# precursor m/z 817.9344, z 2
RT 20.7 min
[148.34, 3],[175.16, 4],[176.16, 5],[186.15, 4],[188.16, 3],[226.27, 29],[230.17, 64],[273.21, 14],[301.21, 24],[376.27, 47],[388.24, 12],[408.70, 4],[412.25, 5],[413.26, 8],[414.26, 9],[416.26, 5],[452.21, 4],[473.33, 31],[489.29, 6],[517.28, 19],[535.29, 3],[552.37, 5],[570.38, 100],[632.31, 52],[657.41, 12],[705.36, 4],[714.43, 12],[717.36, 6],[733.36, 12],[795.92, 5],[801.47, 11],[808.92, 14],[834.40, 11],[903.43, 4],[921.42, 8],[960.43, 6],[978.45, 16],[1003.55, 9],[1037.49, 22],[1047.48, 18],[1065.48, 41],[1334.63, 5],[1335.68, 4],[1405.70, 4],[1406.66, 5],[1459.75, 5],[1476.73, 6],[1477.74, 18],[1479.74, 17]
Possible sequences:
  [+229.1629]-ASEDTTSGSPPK[+229.1629]	0.99
Modified residues: a TMT 6/10/11-plex tag on the N-terminus and a TMT 6/10/11-plex tag on K12
Calculated monoisotopic mass: 1633.8565 Da
Intensity explained: 78%
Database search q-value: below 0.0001
Organism: Homo sapiens
Observed mass: 1633.854 Da
Stretches of unproven order: none
What each peak is: {"570.38": "y3", "230.17": "intact tag", "632.31": "b4", "376.27": "y1", "1065.48": "b9", "473.33": "y2", "301.21": "b1", "1037.49": "a9", "517.28": "b3", "1047.48": "b9-H2O", "978.45": "b8", "273.21": "a1", "808.92": "prec-H2O(2+)", "657.41": "y4", "714.43": "y5", "388.24": "b2", "733.36": "b5", "834.40": "b6", "801.47": "y6", "1003.55": "y8", "921.42": "b7", "960.43": "b8-H2O", "489.29": "a3", "552.37": "y3-H2O", "903.43": "b7-H2O", "705.36": "a5"}

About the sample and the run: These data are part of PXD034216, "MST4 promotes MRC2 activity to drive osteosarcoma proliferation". The sample was sourced from Homo sapiens. Recorded for this sample: strain: SaOS-2; material: osteosarcoma cells; tmt mix: MST4 overexpression and empty vector control, three replicates each. Digestion: trypsin. Recorded with HCD fragmentation (instrument: Orbitrap Fusion).